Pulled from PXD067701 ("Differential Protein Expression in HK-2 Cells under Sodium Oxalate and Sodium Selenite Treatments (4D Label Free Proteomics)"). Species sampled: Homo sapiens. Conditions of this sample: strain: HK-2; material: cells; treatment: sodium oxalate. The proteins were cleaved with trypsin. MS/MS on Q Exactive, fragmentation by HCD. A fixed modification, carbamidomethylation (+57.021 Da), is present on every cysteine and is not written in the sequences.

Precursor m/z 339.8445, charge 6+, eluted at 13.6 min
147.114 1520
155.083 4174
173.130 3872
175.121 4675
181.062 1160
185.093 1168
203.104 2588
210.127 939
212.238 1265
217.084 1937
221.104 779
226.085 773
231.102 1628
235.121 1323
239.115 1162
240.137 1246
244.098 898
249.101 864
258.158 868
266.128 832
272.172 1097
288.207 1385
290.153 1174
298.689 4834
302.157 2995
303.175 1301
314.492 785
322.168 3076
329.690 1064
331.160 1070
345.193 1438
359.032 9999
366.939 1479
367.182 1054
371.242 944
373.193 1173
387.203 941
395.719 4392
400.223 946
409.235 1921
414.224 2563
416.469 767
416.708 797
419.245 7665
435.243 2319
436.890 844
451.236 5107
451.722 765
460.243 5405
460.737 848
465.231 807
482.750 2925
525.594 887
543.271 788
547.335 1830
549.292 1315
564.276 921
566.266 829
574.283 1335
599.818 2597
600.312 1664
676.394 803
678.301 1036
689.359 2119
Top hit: PGFAPTHQPHHCAPARPR
Posterior probability: 0.85
PTMs: only the fixed ones; Molecular formula: C89H132N32O22S; Theoretical neutral mass: 2032.9915 Da; Mass error: +15.6 ppm; Cleavages seen: 9 of 17; From protein: Latent-transforming growth factor beta-binding protein 4 (LTBP4, Q8N2S1); Protein positions: 1606-1623; Taxon: Homo sapiens; Neutral mass: 2033.023 Da; Residues the ladder does not order: P1-G2, P5-Q8, P9-H10, C12-A13, P14-R16
Peak assignments:
* 155.083 = b2
* 175.121 = y1
* 272.172 = y2
* 298.689 = y5^2
* 302.157 = b3
* 322.168 = y8^3
* 345.193 = a4
* 373.193 = b4
* 414.224 = y7^2
* 482.750 = y8^2
* 599.818 = y10^2